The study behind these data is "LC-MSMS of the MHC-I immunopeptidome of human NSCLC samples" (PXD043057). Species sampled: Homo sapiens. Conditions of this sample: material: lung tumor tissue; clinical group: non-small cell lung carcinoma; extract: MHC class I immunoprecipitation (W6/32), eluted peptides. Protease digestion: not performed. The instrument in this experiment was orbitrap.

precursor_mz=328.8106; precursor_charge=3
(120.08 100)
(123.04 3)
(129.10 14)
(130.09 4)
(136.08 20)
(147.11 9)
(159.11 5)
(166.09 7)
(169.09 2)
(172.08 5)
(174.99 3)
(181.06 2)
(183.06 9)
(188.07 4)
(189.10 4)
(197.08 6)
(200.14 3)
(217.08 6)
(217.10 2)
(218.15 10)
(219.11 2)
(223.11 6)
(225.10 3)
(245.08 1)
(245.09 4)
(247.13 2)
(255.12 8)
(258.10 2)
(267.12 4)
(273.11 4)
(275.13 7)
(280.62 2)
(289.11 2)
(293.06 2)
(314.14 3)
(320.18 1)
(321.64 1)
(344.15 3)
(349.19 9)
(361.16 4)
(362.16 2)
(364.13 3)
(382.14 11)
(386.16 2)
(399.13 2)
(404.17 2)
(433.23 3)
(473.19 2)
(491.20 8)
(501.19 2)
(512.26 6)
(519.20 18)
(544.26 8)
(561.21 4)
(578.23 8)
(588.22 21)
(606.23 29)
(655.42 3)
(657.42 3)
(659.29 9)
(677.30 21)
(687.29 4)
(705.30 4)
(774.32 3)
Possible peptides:
- DEHHSVNF | 0.99
Modifications: none; Precursor error: +0.3 ppm; Matched intensity: 57%; Bond coverage: 6 of 7; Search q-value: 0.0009; From protein: Telomere-associated protein RIF1 (RIF1, Q5UIP0); Location: 1789-1796; Taxon: Homo sapiens; Order not shown by the fragments: D1-E2
Matched peaks: 120.08 -> immonium F, 166.09 -> y1+, 217.08 -> a2+, 225.10 -> HS internal, 245.08 -> b2+, 247.13 -> HH-CO internal, 275.13 -> HH internal, 344.15 -> b6-H2O++, 362.16 -> HHS internal, 364.13 -> b3-H2O+, 382.14 -> b3+, 386.16 -> EHH-H2O internal, 404.17 -> EHH internal, 491.20 -> a4+, 501.19 -> b4-H2O+, 519.20 -> b4+, 578.23 -> a5+, 588.22 -> b5-H2O+, 606.23 -> b5+, 677.30 -> a6+, 687.29 -> b6-H2O+, 705.30 -> b6+